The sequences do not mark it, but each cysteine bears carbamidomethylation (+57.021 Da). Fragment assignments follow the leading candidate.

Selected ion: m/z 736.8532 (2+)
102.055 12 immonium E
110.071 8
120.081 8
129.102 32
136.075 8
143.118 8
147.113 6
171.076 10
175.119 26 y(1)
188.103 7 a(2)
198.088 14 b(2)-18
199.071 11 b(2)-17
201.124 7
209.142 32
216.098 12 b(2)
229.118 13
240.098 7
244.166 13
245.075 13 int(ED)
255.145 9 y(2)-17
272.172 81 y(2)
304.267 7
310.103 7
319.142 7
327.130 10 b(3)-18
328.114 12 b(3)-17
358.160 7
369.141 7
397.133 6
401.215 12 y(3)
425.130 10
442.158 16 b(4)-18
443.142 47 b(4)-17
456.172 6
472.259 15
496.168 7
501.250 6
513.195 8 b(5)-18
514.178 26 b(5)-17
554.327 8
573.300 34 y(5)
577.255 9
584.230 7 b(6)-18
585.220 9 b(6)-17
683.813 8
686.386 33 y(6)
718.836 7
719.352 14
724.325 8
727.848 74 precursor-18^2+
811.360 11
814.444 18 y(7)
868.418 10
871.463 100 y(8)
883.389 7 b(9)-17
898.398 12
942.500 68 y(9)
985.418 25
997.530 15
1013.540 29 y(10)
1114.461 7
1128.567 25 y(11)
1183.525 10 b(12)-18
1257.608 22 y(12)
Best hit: QSEDAAGQLTAEPR, 99%
Mods: none
Calculated mass: 1471.6903 Da
Intensity explained: 67%
From protein: Uncharacterized protein (TGGT1_232150, S7V3C7)
Order taken from the database: Q1-S2, T10-A11

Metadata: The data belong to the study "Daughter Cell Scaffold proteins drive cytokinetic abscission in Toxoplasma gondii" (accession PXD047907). Sample species: Toxoplasma gondii GT1. Sample details: material: tachyzoites. Enzyme: trypsin. Instrument: Q Exactive.